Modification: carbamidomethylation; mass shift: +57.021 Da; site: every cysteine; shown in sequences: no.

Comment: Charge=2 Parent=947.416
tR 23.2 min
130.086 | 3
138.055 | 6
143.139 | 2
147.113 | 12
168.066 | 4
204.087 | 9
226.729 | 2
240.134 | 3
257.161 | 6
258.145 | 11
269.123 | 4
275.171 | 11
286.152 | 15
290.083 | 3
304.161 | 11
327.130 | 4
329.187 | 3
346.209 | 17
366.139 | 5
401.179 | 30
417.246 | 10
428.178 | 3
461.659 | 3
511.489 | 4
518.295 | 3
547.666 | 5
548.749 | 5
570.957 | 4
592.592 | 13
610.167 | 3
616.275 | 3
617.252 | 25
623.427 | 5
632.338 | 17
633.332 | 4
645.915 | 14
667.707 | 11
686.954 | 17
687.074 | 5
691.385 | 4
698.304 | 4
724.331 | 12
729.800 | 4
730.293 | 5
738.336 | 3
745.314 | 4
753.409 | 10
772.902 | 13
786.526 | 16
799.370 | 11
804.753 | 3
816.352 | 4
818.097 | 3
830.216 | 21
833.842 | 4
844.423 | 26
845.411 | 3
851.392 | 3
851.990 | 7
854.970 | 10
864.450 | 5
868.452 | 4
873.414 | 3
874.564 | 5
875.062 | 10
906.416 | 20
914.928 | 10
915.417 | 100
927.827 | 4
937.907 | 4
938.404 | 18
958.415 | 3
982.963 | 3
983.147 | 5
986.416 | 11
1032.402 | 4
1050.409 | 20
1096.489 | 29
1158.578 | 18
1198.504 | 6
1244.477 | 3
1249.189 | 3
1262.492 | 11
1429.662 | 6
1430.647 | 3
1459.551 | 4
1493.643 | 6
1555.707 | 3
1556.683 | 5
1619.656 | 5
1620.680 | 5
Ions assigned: 147.113 (y1 +K); 275.171 (y2 +Q); 346.209 (y3 +A); 417.246 (y4 +A); 518.295 (y5 +T); 632.338 (y6 +N); 844.423 (y8 +PD); 1493.643 (y14); 286.152 (b2 +ER); 401.179 (b3 +N[Deamidated]); 617.252 (b5 +TD); 745.314 (b6 +Q); 816.352 (b7 +A); 1050.409 (b9 +SM[Oxidation]); 1262.492 (b11 +PD); 1619.656 (b15); 130.086 (y1-NH3); 257.161 (y2-H2O); 258.145 (y2-NH3); 329.187 (y3-NH3); 1429.662 (y14-CH4SO); 738.336 (y14-H2O++); 269.123 (b2-NH3); 986.416 (b9-CH4SO); 1032.402 (b9-H2O); 1198.504 (b11-CH4SO); 1244.477 (b11-H2O); 730.293 (b13-H2O++); 915.417 (p-CH4SO++); 938.404 (p-H2O++); 327.130 (int. PDN); 428.178 (int. PDNT)
Ranking: {"ERN[Deamidated]TDQASM[Oxidation]PDNTAAQK": "98%"}
PTMs: deamidation on N3 and oxidation on M9
Precursor neutral mass: 1892.817 Da

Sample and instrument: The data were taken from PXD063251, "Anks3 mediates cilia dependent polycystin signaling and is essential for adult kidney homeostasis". The origin of the sample is Mus musculus. The sample: strain: Pkd1 flox/flox; Pax8rtTA; TetOCre; material: primary kidney cell culture; extract: anti-Anks3 immunoprecipitate, 75 kDa gel band. The digest was prepared with trypsin. Data acquired on Q Exactive Plus.